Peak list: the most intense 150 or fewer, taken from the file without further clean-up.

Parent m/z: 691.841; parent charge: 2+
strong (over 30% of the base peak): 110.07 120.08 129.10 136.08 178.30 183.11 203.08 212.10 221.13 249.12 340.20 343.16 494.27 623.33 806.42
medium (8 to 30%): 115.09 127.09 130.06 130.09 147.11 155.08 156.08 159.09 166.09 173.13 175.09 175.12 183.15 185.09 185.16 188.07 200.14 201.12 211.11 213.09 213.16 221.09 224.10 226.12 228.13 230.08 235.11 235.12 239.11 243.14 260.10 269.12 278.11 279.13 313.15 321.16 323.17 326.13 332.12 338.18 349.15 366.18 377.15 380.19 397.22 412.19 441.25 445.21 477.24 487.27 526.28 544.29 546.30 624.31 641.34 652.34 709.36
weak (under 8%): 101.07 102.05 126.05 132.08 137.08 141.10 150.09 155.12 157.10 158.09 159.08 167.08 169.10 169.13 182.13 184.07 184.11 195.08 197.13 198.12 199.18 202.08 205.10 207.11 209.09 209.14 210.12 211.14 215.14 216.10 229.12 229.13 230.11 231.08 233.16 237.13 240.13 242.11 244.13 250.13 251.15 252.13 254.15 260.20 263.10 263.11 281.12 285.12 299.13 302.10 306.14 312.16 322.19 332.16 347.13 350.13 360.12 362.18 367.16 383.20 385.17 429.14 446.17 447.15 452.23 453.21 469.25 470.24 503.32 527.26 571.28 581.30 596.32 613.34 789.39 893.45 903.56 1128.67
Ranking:
1) INDFSPGPNKFF - 0.99
PTMs: none
Formula: C66H91N15O18
Theoretical neutral mass: 1381.6667 Da
Matched intensity: 17%
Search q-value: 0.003
From protein: Glucosamine-6-phosphate isomerase (O3P69_013389, A0AAW0TZY7)
Position in protein: 88-99
Organism: Scylla paramamosain
Termini: one end was not made by the enzyme
Labelled peaks: 166.09 y1; 313.15 y2; 441.25 y3; 652.34 y5; 709.36 y6; 806.42 y7; 893.45 y8; 228.13 b2; 343.16 b3; 789.39 y7-NH3; 210.12 b2-H2O; 211.11 b2-NH3; 326.13 b3-NH3; 200.14 a2; 120.08 imm F

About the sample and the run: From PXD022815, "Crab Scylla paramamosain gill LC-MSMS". The sample is from Scylla paramamosain. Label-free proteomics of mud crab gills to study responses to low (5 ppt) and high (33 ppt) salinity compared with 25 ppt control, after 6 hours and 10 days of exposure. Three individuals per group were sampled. Peptides were generated by digestion with trypsin. Instrument: Orbitrap Fusion Lumos; fragmentation: HCD.